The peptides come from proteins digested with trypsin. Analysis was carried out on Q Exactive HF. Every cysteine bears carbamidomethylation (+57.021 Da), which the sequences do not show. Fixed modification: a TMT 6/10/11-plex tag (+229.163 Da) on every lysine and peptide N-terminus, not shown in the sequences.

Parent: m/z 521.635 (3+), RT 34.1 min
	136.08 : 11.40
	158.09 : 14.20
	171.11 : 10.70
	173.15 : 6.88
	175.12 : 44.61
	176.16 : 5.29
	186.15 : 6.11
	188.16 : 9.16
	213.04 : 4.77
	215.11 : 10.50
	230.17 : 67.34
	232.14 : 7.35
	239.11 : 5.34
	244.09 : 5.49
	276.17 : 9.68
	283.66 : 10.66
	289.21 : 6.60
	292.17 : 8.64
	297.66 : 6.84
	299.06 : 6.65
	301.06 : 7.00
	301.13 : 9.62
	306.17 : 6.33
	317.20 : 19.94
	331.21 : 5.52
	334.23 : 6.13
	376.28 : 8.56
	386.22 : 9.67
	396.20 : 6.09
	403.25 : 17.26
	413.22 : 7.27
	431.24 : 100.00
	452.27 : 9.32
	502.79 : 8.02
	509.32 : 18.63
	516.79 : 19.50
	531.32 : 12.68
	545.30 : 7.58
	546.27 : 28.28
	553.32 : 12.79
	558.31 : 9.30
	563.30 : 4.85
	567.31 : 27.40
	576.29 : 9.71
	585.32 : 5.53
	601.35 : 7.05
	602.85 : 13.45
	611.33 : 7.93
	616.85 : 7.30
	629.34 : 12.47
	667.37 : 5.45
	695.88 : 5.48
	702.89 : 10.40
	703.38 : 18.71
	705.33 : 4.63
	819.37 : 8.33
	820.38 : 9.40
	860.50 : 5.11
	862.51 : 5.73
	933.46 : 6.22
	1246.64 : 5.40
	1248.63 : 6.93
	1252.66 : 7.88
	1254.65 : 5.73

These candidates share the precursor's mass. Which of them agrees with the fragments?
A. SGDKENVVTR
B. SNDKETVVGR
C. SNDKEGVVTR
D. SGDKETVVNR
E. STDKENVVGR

Choice B (SNDKETVVGR). How many b and y ions match? 4 for A, 12 for B, 10 for C, 2 for D and 6 for E.

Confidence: almost certain, 99%
Identified fragments: 175.12 is y1+; 232.14 is y2+; 331.21 is y3+; 531.32 is y5+; 509.32 is y7++; 317.20 is b1+; 431.24 is b2+; 546.27 is b3+; 452.27 is b4++; 516.79 is b5++; 567.31 is b6++; 616.85 is b7++; 158.09 is y1-NH3+; 215.11 is y2-NH3+; 558.31 is b6-H2O++; 289.21 is a1+; 403.25 is a2+; 703.38 is int DKET; 230.17 is tag ion
Likely interfering peptide: SNPTLNEYHTR [z=3] - 276.17 is y2+; 413.22 is y3+; 576.29 is y4+; 629.34 is b4+; 705.33 is y5+; 819.37 is y6+